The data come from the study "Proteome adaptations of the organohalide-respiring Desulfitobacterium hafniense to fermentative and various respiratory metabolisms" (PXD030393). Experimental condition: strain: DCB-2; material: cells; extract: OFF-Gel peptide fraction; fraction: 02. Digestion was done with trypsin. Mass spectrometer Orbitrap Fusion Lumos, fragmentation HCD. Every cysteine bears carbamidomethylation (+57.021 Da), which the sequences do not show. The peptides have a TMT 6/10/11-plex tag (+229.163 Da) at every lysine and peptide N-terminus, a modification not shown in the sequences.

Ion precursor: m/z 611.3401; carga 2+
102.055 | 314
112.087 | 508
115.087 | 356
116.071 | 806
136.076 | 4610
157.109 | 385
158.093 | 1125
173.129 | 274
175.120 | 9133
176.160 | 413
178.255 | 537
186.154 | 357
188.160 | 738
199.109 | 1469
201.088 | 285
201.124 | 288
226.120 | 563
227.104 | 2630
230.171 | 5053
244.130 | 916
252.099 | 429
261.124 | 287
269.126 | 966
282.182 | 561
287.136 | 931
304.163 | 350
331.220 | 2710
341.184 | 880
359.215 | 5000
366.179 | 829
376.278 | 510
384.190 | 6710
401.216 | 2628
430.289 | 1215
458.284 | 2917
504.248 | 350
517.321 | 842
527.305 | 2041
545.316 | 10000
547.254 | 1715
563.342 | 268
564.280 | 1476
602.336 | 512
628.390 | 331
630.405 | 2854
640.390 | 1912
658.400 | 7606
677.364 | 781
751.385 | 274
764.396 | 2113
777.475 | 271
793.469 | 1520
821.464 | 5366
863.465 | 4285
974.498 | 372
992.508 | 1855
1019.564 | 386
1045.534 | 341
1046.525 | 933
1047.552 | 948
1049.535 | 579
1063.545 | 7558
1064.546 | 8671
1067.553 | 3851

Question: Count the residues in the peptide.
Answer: The peptide has 8 residues.

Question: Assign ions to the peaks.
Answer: imm(E) (102.055), imm(R-NH3) (112.087), imm(Y) (136.076), y1-H2O (157.109), y1-NH3 (158.093), internal SI-CO (173.129), y1 (175.120), internal PE-CO (199.109), internal SI (201.124), internal PE (227.104), whole tag (230.171), internal YP (261.124), y2-NH3 (287.136), y2 (304.163), a1 (331.220), b1 (359.215), y3-NH3 (384.190), y3 (401.216), a2 (430.289), b2 (458.284), a3 (517.321), b3-H2O (527.305), b3 (545.316), y4-NH3 (547.254), y4 (564.280), p-H2O²⁺ (602.336), a4 (630.405), b4-H2O (640.390), b4 (658.400), y5 (677.364), y6 (764.396), a5 (793.469), b5 (821.464), y7 (863.465), a7 (1019.564), b7 (1047.552)

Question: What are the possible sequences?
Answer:
1. Q(+0.98)VSIYPER: 99%

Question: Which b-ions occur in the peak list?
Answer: b1, b2, b3, b4, b5 and b7.

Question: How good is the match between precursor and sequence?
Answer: m/z (calc) = 611.3375; error = +4.3 ppm.